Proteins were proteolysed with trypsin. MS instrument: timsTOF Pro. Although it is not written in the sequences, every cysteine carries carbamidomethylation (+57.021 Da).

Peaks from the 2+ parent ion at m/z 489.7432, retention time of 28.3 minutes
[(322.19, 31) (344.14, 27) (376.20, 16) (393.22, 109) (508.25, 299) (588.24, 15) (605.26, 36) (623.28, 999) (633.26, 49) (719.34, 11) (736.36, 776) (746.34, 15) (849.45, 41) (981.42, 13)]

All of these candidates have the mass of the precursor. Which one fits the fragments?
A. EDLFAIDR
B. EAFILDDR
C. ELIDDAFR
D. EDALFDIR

Candidate C, ELIDDAFR. A count of matched b and y ions gives 1 for A, 1 for B, 6 for C and 1 for D.

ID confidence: 99%
Ions assigned: y2 (322.19), int(IDD) (344.14), y3-17 (376.20), y3 (393.22), y4 (508.25), y5-18 (605.26), y5 (623.28), y6-17 (719.34), y6 (736.36), y7 (849.45)